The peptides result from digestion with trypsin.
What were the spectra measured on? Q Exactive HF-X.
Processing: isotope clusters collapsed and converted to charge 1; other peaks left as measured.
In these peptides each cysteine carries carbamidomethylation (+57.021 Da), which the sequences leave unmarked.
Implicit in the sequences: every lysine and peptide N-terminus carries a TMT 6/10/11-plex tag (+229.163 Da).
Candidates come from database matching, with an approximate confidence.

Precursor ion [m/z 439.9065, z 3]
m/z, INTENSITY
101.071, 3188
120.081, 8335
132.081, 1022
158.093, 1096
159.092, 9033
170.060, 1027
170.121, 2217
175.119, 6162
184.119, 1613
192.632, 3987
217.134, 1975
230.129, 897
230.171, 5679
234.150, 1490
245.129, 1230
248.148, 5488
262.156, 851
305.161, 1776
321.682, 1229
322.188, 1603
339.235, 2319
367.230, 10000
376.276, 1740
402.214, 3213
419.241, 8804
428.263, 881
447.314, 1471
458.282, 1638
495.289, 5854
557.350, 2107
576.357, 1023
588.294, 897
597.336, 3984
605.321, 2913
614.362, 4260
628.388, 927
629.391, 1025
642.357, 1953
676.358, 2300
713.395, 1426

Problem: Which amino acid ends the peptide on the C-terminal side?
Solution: Arginine, R.

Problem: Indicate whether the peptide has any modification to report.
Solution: No modification to report.

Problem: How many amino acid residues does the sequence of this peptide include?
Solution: It has 8 residues.

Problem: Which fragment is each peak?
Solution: {"imm Q": 101.071, "imm F": 120.081, "y1-NH3+": 158.093, "imm W": 159.092, "y1+": 175.119, "b1++": 184.119, "internal-PF-CO": 217.134, "whole tag": 230.171, "internal-PF": 245.129, "b2++": 248.148, "y2-NH3+": 305.161, "b3++": 321.682, "y2+": 322.188, "a1+": 339.235, "b1+": 367.230, "y3-NH3+": 402.214, "y3+": 419.241, "b2+": 495.289, "y4-NH3+": 588.294, "y4+": 605.321, "a3+": 614.362, "b3+": 642.357, "y5+": 676.358, "b4+": 713.395}

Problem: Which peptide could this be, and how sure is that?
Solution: {"HQFAWPFR": "secure, 99%"}

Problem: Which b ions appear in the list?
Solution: b1, b2, b3 and b4.

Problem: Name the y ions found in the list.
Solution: y1, y2, y3, y4 and y5.

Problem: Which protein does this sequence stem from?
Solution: Bromodomain-containing protein 2 (BRD2, P25440), residues 93 to 100.

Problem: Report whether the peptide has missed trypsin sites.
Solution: No, none.